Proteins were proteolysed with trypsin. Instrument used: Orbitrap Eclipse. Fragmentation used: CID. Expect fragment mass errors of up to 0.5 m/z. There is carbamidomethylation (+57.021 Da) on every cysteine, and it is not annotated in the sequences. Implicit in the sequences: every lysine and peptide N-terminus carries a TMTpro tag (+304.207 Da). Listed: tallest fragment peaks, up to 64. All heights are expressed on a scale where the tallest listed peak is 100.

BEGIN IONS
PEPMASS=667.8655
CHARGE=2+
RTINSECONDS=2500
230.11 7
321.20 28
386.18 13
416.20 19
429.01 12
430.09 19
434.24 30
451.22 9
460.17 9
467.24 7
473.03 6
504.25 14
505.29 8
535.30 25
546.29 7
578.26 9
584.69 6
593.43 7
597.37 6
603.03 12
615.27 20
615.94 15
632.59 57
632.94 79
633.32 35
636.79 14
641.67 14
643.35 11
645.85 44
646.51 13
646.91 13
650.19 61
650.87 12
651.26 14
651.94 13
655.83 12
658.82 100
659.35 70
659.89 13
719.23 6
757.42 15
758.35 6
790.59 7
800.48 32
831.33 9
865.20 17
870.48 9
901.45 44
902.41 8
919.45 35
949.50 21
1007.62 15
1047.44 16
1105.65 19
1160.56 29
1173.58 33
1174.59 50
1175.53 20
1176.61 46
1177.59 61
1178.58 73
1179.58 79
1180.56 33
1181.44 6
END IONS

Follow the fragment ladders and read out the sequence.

A precursor at m/z 667.8655 with charge 2+ means a neutral mass of 1333.716 Da.

y ladder (C-terminus first), start = water + proton (19.018):
y 416.20: +397.18 = a gap, not read here
y 800.48: +384.28 = a gap, not read here
y 901.45: +100.97 = T
MH+ - last y ion: 433.27 = E with the terminal +304.21

b ions read from the N-terminal end; the starting point is a proton (1.007):
b1 434.24: +433.23 = E with the terminal +304.21
b2 535.30: +101.06 = T
b4 719.23: +183.93 = a gap consistent with A + L/I, or P + S
b5 790.59: +71.36 = A
b6 919.45: +128.86 = E
b7 1047.44: +127.99 = Q
b8 1160.56: +113.12 = L/I
From: last b ion; to: whole peptide (MH+ - H2O); difference: 156.15 = R

Partial sequence: ET[183.93 Da]AEQLR. Mass does not tell L from I, so L stands for either.

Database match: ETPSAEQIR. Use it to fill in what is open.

183.93 Da is PS, whose residues add up to 184.085.
Total: 1333.716 Da calculated, 1333.716 Da from the precursor.

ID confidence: confident
Fragment annotation:
precursor-H2O++	658.82
y8	901.45
b6	919.45
y7	800.48
b1	434.24
b8	1160.56
b2	535.30
y3	416.20
b7	1047.44
y8++	451.22
y8 iso1	902.41
b5	790.59
b4	719.23